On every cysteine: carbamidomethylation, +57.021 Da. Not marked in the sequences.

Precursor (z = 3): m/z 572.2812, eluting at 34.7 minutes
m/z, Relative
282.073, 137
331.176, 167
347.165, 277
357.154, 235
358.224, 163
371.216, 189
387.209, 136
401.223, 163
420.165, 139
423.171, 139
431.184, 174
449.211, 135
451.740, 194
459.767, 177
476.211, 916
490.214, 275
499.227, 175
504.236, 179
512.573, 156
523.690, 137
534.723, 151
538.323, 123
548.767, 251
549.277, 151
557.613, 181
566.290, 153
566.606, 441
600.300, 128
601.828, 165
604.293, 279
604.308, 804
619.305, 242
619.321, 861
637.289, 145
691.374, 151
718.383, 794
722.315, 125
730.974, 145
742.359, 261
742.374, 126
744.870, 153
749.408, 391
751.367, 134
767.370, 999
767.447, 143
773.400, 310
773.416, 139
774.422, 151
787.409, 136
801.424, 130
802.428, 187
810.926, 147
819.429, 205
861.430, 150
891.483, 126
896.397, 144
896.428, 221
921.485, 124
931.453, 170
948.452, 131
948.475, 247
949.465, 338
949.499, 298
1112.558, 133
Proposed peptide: RLSFDVTEYKEDGR
Chance of being right: 99%
Modifications: none
Chemical formula: C74H115N21O26
Precursor error: -6.1 ppm
Matched intensity: 46%
Protein match: CheW-like domain-containing protein (NEF87_000979, A0ABY6HMF5)
Organism: Candidatus Lokiarchaeum
Order not fixed by the main ion series: R1-D5, G13-R14
What each peak is:
- 347.165: y3
- 476.211: y4
- 604.308: y5
- 767.370: y6
- 896.397: y7
- 499.227: y8 2+
- 548.767: y9 2+
- 619.321: b5
- 718.383: b6
- 819.429: b7
- 948.475: b8
- 742.359: b12 2+
- 801.424: b7-H2O
- 401.223: b7-H2O 2+
- 931.453: b8-NH3
- 566.290: prec-H2O 3+
- 566.606: prec-NH3 3+

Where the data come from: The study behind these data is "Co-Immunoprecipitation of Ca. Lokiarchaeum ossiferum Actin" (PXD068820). Taxon: Candidatus Lokiarchaeum ossiferum. Recorded for this sample: material: formaldehyde-crosslinked cell lysate; treatment: anti-Lokiactin antibody pull-down; extract: immunoprecipitation, on-bead digest. Proteins were proteolysed with trypsin. Recorded on timsTOF HT.